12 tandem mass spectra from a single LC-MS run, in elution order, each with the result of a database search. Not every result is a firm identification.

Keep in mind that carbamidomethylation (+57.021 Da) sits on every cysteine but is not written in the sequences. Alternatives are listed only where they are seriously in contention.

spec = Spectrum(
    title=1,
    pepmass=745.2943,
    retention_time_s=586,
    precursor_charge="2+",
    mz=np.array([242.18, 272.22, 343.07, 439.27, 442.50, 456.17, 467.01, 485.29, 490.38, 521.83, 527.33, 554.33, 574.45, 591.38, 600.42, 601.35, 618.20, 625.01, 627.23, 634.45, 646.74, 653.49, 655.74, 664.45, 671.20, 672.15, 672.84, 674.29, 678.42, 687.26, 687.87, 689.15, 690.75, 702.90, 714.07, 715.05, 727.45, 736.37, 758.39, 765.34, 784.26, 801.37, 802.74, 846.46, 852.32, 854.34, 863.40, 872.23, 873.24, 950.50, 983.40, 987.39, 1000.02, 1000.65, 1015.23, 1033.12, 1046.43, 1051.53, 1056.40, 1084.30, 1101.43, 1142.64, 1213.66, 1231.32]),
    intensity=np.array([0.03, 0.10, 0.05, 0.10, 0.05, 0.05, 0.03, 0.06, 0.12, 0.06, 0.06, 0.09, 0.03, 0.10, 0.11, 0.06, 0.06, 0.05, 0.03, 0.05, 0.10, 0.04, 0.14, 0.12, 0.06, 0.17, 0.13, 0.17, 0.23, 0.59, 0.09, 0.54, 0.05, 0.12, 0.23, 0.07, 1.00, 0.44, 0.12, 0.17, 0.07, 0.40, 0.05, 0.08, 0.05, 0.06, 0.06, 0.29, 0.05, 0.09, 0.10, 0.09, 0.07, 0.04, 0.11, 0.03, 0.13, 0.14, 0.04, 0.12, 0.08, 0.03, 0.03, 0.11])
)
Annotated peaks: 272.22 y2; 439.27 y3; 627.23 y5; 801.37 y7; 872.23 y8; 1000.65 y9; 1101.43 y10; 687.87 y13(2+); 490.38 b5; 618.20 b6; 689.15 b7; 863.40 b9; 950.50 b10; 1051.53 b11; 442.50 y4-98; 784.26 y7-17; 854.34 y8-18; 983.40 y9-17; 1213.66 y11-17; 242.18 b3-18; 600.42 b6-18; 671.20 b7-18; 672.15 b7-17; 758.39 b8-18; 846.46 b9-17; 736.37 parent-18(2+); 873.24 y8 isotope
Possible identities:
1. DSGETQASSSTS[+79.9663]PR (98%)
Backbone bonds with an ion: 9 of 13; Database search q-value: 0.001; Protein match: Non-homologous end-joining factor 1 (Nhej1, Q3KNJ2); Measured neutral mass: 1488.574 Da

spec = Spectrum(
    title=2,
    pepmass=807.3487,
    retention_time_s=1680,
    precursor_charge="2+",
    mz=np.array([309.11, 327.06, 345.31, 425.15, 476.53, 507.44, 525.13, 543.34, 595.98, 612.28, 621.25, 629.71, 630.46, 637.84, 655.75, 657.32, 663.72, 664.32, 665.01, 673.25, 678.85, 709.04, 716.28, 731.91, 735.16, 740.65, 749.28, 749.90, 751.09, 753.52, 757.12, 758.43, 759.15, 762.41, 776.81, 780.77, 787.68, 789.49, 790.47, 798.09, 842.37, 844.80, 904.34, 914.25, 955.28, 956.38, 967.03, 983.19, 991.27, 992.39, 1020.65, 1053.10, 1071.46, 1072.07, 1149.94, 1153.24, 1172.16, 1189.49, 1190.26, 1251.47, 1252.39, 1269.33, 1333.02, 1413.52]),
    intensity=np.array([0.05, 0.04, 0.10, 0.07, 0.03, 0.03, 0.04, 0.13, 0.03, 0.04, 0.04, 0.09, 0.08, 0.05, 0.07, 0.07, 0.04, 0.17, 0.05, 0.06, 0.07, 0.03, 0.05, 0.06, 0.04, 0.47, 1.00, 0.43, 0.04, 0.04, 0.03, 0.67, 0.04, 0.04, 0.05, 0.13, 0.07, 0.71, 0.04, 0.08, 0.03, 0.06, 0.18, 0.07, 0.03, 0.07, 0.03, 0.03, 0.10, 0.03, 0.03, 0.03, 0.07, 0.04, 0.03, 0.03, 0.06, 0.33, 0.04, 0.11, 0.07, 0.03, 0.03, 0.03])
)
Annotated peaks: 345.31 y3; 543.34 y5; 657.32 y6; 904.34 y8; 991.27 y9; 1189.49 y11; 678.85 y12(2+); 425.15 b4; 1071.46 b10; 1269.33 b12; 629.71 y12-98(2+); 327.06 b4-98; 525.13 b6-98; 612.28 b7-98; 1251.47 b12-18; 758.43 parent-98(2+); 798.09 parent-18(2+); 992.39 y9 isotope
Possible identities:
1. LGSS[+79.9663]PTSSCNPTPTK (98%)
Backbone bonds with an ion: 7 of 14; Protein match: Cytospin-B (Specc1, Q5SXY1); Measured neutral mass: 1612.683 Da

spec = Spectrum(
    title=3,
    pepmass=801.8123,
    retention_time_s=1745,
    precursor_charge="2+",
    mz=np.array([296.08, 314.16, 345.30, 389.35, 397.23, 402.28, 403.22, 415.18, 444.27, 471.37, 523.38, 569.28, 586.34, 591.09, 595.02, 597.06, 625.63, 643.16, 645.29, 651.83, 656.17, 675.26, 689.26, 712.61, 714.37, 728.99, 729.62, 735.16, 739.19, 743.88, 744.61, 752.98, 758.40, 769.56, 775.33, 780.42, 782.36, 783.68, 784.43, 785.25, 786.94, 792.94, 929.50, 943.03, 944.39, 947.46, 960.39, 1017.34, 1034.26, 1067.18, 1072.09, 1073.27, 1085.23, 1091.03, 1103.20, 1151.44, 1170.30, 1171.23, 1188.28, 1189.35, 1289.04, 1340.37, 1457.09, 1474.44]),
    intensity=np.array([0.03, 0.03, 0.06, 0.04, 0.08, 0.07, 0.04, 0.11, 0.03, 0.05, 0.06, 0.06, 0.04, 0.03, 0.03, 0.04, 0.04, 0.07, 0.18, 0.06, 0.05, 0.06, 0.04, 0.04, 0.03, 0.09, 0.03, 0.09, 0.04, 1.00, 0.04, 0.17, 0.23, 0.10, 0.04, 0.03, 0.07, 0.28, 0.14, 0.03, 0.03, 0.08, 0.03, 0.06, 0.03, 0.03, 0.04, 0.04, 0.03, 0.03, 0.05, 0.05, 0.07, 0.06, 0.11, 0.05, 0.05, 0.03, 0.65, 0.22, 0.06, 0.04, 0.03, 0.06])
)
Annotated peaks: 402.28 y4; 569.28 y5; 656.17 y6; 960.39 y9; 1188.28 y11; 758.40 y14(2+); 314.16 b3; 415.18 b4; 643.16 b6; 947.46 b9; 1034.26 b10; 471.37 y5-98; 782.36 y8-18; 1073.27 y10-18; 1170.30 y11-18; 296.08 b3-18; 397.23 b4-18; 1103.20 b11-98; 775.33 a7; 645.29 y7-98 or y12(2+); 752.98 parent-98(2+); 792.94 parent-18(2+); 1171.23 y11-18 isotope; 1189.35 y11 isotope
Possible identities:
1. SPETPMCGSSS[+79.9663]PSAK (95%)
Backbone bonds with an ion: 7 of 14; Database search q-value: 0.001; Protein match: Cell division cycle-associated protein 2 (Cdca2, Q14B71); Measured neutral mass: 1601.610 Da

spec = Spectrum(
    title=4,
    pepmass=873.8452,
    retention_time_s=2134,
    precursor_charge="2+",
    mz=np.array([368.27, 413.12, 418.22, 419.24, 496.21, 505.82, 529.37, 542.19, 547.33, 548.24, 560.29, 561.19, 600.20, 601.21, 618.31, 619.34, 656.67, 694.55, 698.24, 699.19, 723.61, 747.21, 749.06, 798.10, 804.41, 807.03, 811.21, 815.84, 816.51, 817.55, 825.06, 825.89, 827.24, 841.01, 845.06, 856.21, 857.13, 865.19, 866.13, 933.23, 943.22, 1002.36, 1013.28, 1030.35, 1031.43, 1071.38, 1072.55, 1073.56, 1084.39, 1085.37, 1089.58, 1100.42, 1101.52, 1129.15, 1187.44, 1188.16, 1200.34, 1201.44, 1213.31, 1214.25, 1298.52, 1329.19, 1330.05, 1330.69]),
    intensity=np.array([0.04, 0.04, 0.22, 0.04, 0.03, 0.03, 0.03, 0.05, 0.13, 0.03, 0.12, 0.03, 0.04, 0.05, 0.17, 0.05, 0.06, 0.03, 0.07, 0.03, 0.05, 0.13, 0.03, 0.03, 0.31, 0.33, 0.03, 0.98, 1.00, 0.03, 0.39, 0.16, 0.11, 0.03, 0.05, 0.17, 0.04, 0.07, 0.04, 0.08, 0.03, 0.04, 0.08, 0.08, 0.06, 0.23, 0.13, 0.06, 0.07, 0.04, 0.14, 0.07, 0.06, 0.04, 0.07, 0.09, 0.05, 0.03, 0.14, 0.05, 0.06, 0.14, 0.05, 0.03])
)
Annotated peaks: 418.22 y4; 547.33 y5; 618.31 y6; 747.21 y7; 804.41 y8; 933.23 y9; 1100.42 y10; 1187.44 y11; 560.29 b5; 943.22 b8; 1200.34 b11; 529.37 y5-18; 601.21 y6-17; 1002.36 y10-98; 1089.58 y11-98; 1298.52 y12-18; 413.12 b4-18; 542.19 b5-18; 825.06 parent-98(2+); 419.24 y4 isotope; 548.24 y5 isotope; 561.19 b5 isotope; 1101.52 y10 isotope; 1201.44 b11 isotope
Possible identities:
1. MGLEESS[+79.9663]EGEAEGSVR (95%)
2. MGLEES[+79.9663]SEGEAEGSVR (5%)
Localization is not certain.
Backbone bonds with an ion: 8 of 15; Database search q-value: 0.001; Protein match: HIRA-interacting protein 3 (Hirip3, Q8BLH7); Measured neutral mass: 1745.676 Da

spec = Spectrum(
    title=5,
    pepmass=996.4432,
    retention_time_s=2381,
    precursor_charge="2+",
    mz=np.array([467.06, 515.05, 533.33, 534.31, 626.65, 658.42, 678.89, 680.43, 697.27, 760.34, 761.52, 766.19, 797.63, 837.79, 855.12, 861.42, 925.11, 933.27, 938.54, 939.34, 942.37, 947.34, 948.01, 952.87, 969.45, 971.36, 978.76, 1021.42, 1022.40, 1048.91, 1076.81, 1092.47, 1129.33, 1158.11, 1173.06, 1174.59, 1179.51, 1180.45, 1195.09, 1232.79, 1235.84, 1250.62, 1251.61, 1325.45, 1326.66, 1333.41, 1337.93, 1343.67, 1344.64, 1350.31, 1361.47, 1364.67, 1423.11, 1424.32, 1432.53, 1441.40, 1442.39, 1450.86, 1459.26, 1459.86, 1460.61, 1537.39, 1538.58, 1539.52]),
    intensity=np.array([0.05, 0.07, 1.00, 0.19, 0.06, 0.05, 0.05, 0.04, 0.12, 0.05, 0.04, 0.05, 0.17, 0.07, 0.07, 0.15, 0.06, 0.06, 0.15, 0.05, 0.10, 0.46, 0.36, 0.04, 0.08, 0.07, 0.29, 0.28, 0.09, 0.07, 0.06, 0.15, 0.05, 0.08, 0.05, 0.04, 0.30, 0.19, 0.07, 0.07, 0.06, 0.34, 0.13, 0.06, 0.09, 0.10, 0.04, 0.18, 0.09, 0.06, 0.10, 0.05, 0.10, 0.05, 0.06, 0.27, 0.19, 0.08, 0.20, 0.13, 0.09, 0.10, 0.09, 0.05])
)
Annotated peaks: 533.33 y5; 760.34 y8; 861.42 y9; 1021.42 y10; 1092.47 y11; 1179.51 y12; 1250.62 y13; 1450.86 y15; 971.36 b10; 1432.53 y15-18; 1361.47 b15-98; 947.34 parent-98(2+); 534.31 y5 isotope; 1022.40 y10 isotope; 1180.45 y12 isotope; 1251.61 y13 isotope
Possible identities:
1. T[+79.9663]SSVSSLASACTGGIPSSSR (30%)
2. TS[+79.9663]SVSSLASACTGGIPSSSR (25%)
3. TSS[+79.9663]VSSLASACTGGIPSSSR (20%)
4. TSSVS[+79.9663]SLASACTGGIPSSSR (10%)
Localization is not certain.
Measured neutral mass: 1990.872 Da

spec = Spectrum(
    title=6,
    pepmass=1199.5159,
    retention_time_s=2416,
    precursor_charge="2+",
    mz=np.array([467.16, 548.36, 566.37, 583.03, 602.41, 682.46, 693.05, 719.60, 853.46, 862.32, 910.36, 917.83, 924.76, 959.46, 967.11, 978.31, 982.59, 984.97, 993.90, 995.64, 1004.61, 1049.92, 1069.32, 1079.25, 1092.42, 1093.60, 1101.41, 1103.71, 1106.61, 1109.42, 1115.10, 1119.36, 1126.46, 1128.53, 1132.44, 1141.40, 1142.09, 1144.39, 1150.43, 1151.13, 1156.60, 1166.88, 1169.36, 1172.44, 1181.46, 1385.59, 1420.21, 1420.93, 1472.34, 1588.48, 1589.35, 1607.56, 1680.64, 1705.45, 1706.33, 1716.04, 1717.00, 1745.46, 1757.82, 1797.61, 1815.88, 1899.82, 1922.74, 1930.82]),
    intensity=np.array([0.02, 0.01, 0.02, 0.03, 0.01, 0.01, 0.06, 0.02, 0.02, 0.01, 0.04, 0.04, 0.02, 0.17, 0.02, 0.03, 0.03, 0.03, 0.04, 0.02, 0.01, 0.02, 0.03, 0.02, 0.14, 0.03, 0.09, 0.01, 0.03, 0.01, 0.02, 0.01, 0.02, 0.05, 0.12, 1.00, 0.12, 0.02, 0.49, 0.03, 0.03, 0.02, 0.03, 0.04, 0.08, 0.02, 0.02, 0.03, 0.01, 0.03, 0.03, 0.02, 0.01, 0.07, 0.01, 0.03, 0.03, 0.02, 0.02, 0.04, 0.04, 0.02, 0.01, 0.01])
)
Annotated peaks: 583.03 y5; 1069.32 y10; 1705.45 y16; 959.46 y18(2+); 693.05 b6; 978.31 b9; 1588.48 b15; 1815.88 b17; 1607.56 y16-98; 1899.82 y18-18; 910.36 y18-98(2+); 993.90 y19-98(2+); 1144.39 b11-98; 1797.61 b17-18; 1150.43 parent-98(2+); 1589.35 b15 isotope; 1706.33 y16 isotope
Possible identities:
1. IVTS[+79.9663]PDGLDTYSSGDKVGSS[+79.9663]PR (80%)
2. IVTS[+79.9663]PDGLDTYSSGDKVGS[+79.9663]SPR (20%)
Localization is not certain.
Protein match: Coiled-coil domain-containing protein 138 (Ccdc138, Q0VF22); Measured neutral mass: 2397.017 Da

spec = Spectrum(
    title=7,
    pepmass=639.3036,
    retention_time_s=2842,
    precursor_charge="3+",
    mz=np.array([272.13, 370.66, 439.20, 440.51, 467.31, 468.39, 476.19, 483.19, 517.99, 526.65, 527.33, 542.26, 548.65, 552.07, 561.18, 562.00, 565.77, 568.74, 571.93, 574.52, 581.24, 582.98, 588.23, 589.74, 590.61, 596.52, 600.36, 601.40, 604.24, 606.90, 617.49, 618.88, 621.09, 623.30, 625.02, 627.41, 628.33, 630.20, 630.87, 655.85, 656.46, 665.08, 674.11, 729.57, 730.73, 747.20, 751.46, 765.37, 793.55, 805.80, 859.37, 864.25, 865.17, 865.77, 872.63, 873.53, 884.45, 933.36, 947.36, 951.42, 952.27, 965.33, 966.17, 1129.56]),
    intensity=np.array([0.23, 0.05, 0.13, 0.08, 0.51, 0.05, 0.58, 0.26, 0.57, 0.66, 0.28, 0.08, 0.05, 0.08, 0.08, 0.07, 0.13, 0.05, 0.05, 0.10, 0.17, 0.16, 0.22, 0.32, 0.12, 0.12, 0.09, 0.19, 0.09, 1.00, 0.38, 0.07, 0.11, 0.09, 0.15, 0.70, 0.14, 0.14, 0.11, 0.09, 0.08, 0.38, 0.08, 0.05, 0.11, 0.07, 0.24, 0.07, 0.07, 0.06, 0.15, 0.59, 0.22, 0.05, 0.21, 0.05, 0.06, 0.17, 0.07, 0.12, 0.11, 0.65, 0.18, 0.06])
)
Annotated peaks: 272.13 y2; 439.20 y3; 552.07 y4; 370.66 y6(2+); 951.42 y8; 476.19 y8(2+); 526.65 y9(2+); 665.08 y11(2+); 588.23 b6; 751.46 b7; 864.25 b8; 965.33 b9; 483.19 b9(2+); 467.31 y8-18(2+); 793.55 y13-18(2+); 947.36 b9-18; 606.90 parent-98(3+); 865.17 b8 isotope; 966.17 b9 isotope
Possible identities:
1. GPASQFYITPNTSLS[+79.9663]PR (90%)
2. GPASQFYITPNT[+79.9663]SLSPR (5%)
Localization is not certain.
Backbone bonds with an ion: 8 of 16; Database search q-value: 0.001; Protein match: YLP motif-containing protein 1 (Ylpm1, D3YWX2); Measured neutral mass: 1914.889 Da

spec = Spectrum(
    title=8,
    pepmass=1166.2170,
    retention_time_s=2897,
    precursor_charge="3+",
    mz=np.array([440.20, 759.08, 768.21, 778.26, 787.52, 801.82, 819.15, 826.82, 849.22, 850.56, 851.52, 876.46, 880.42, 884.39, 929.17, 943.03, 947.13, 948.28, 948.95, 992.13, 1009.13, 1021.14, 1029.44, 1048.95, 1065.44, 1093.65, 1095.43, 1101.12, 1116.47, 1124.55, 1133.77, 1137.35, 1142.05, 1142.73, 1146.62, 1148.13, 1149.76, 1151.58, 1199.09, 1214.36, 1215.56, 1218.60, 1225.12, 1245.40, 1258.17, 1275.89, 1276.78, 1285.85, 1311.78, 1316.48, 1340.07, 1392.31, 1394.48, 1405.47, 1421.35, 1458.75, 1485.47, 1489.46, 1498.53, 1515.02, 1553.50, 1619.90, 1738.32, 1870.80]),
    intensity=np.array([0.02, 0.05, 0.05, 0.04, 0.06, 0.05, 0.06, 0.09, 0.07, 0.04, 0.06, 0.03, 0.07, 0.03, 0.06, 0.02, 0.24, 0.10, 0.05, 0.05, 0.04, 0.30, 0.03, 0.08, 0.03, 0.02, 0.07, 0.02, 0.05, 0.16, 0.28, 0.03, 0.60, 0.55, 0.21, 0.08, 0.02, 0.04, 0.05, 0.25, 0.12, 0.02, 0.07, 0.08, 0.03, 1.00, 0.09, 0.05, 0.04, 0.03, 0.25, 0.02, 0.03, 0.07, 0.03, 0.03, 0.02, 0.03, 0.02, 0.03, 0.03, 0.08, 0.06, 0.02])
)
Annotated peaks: 1029.44 y22(2+); 1093.65 y24(2+); 1142.05 y25(2+); 1275.89 y28(2+); 1340.07 y30(2+); 819.15 b8; 947.13 b10; 1101.12 b12; 1214.36 b13; 778.26 b9-98; 1116.47 b13-98; 1421.35 b16-18; 1048.95 b25-98(2+); 1021.14 y34(3+) or y22-17(2+); 1245.40 b28-17(2+) or b28-18(2+); 1133.77 parent-98(3+); 948.28 b10 isotope; 1215.56 b13 isotope
Possible identities:
1. [-17.0265]-QSGT[+79.9663]PPGMGAPGIPGASIVGGAGGREPSTTSGGGQLNR (75%)
2. [-17.0265]-QS[+79.9663]GTPPGMGAPGIPGASIVGGAGGREPSTTSGGGQLNR (15%)
Localization is not certain.
Protein match: RAB11-binding protein RELCH (Relch, Q148V7); Measured neutral mass: 3495.629 Da

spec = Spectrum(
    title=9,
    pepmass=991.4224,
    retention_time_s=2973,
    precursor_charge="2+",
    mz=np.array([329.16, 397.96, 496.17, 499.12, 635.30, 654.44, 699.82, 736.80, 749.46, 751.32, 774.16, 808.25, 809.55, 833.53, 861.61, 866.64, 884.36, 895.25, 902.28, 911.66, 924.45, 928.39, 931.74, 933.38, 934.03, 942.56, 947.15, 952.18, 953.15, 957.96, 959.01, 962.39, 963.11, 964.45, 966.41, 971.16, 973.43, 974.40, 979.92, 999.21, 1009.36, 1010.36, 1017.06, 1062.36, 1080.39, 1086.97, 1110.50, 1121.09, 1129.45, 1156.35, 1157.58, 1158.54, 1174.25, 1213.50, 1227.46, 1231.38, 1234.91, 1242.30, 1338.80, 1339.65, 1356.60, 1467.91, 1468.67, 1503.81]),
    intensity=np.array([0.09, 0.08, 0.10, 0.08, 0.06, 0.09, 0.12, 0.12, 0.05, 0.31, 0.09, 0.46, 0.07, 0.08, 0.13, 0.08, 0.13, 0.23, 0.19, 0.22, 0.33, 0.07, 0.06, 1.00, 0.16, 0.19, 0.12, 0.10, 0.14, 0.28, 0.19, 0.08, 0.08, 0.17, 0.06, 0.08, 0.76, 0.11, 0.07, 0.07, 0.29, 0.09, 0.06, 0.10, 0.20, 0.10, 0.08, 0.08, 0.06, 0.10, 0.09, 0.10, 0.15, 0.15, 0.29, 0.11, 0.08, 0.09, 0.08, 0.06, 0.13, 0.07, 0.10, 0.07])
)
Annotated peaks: 329.16 y3; 496.17 y4; 654.44 y6; 751.32 y7; 808.25 y8; 895.25 y9; 952.18 y10; 1009.36 y11; 1080.39 y12; 1227.46 y13; 1356.60 y14; 1503.81 y15; 902.28 b7; 973.43 b8; 1174.25 b11; 1231.38 b12; 499.12 y5-98; 1062.36 y12-18; 1129.45 y13-98; 884.36 b7-18; 1156.35 b11-18; 1213.50 b12-18; 1468.67 b15-18; 942.56 parent-98(2+); 974.40 b8 isotope; 1010.36 y11 isotope
Possible identities:
1. ISDYFEFAGGSGPGTS[+79.9663]PGR (95%)
Backbone bonds with an ion: 12 of 18; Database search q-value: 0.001; Protein match: Isoform 2 of Serine/threonine-protein kinase tousled-like 2 (Tlk2, O55047-2); Measured neutral mass: 1980.830 Da

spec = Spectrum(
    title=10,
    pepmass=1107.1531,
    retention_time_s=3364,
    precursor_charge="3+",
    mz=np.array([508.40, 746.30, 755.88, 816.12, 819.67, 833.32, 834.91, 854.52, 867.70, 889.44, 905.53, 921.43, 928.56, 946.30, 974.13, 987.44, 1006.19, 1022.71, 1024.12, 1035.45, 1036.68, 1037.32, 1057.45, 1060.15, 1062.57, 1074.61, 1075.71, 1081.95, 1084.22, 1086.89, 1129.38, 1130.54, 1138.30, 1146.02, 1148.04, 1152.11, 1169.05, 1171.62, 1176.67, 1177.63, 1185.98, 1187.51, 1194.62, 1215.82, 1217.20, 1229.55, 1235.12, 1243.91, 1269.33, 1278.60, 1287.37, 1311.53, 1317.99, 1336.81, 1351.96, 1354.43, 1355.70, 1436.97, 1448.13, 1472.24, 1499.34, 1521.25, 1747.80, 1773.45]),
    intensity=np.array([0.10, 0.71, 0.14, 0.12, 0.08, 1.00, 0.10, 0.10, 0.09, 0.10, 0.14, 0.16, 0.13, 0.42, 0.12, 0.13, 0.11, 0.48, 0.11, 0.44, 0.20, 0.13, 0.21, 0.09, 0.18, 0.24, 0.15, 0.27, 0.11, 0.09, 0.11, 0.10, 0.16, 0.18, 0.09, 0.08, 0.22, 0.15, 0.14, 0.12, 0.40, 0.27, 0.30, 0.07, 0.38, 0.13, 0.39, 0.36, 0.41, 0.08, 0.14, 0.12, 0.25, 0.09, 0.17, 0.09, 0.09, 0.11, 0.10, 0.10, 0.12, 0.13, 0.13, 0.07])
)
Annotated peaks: 746.30 y6; 833.32 y7; 946.30 y8; 1217.20 y11; 1035.45 y19(2+); 1176.67 y21(2+); 1773.45 b16; 987.44 b18(2+); 1187.51 b22(2+); 1243.91 b23(2+); 1499.34 b28(2+); 1037.32 b10-98; 1152.11 b11-98; 1081.95 b21-98(2+); 1138.30 b22-98(2+); 1235.12 b23-18(2+); 1278.60 b24-18(2+); 1287.37 b24(2+) or b25-98(2+); 1074.61 parent-98(3+)
Possible identities:
1. LLGSS[+79.9663]DDLSS[+79.9663]DSEGHIAEESALLSPQQAFR (15%)
2. LLGS[+79.9663]SDDLSS[+79.9663]DSEGHIAEESALLSPQQAFR (15%)
3. LLGSS[+79.9663]DDLSSDS[+79.9663]EGHIAEESALLSPQQAFR (15%)
4. LLGS[+79.9663]SDDLSSDS[+79.9663]EGHIAEESALLSPQQAFR (10%)
Localization is not certain.
Measured neutral mass: 3318.437 Da

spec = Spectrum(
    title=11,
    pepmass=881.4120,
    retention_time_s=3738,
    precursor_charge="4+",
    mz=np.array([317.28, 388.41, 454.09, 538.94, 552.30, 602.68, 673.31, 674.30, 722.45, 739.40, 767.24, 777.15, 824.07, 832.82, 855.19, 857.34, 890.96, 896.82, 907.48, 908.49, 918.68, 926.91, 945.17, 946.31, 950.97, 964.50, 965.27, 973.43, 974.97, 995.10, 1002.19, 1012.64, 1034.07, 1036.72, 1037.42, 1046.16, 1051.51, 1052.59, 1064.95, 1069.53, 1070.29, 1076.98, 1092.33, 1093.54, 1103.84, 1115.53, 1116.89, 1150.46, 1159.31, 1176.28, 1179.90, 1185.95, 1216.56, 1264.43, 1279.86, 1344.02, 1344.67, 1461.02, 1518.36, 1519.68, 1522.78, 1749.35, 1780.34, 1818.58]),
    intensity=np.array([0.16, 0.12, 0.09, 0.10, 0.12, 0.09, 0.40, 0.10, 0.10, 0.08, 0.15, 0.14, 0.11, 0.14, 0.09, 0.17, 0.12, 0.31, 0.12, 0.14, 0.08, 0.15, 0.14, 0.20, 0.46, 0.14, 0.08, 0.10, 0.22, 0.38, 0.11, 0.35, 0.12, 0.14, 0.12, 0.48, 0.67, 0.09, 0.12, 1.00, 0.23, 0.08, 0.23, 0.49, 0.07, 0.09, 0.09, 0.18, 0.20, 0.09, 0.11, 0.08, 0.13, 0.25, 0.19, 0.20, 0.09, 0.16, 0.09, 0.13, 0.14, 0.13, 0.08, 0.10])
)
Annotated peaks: 317.28 y3; 388.41 y4; 673.31 y7; 964.50 y9; 1092.33 y10; 907.48 b9; 454.09 b9(2+); 1103.84 b11; 552.30 b11(2+); 995.10 b18(2+); 1051.51 b19(2+); 1159.31 b21(2+); 1279.86 b23(2+); 1344.02 b24(2+); 1461.02 b26(2+); 1522.78 y28-98(2+); 1046.16 b20-98(2+); 1150.46 b21-18(2+); 1519.68 b28-98(2+); 946.31 b18-98(2+) or y9-18; 857.34 parent-98(4+); 674.30 y7 isotope
Possible identities:
1. APDPEGLARPVS[+79.9663]PDS[+79.9663]PEIISELQQYADVAAAR (95%)
Backbone bonds with an ion: 12 of 31; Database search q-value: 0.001; Protein match: Helicase ARIP4 (Rad54l2, Q99NG0); Measured neutral mass: 3521.619 Da

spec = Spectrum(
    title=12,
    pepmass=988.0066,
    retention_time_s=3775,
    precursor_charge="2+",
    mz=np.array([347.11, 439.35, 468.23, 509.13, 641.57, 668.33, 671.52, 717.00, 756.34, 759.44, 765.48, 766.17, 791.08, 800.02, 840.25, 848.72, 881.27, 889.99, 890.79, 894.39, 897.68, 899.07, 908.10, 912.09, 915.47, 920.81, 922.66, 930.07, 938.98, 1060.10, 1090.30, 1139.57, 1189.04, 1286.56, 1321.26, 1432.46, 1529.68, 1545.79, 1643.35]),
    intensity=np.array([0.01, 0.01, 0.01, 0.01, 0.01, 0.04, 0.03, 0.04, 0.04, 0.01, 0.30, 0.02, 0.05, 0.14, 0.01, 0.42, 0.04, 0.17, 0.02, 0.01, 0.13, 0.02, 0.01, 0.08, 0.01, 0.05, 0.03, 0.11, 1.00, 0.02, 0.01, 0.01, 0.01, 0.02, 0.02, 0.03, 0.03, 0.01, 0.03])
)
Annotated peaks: 668.33 y12(2+); 717.00 y13(2+); 1529.68 y14; 765.48 y14(2+); 848.72 y15(2+); 897.68 y16(2+); 1060.10 b9; 1643.35 b14; 756.34 y14-18(2+); 800.02 y15-98(2+); 930.07 b8-17; 1432.46 b13-98; 938.98 parent-98(2+)
Possible identities:
1. T[+79.9663]PS[+79.9663]PPPPILEDIILGKK (90%)
Backbone bonds with an ion: 7 of 16; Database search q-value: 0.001; Protein match: Zinc finger CCCH domain-containing protein 13 (Zc3h13, E9Q784); Measured neutral mass: 1973.999 Da

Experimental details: Biological source: Mus musculus. The sample: run type: fraction series; material: testis; extract: phosphopeptides, SCX-IMAC enrichment; fraction: 4. Enzyme used for proteolysis: trypsin. Fragmentation by CID; spectra measured on LTQ Orbitrap. Fragments were measured at unit resolution, so match them within 0.5 m/z.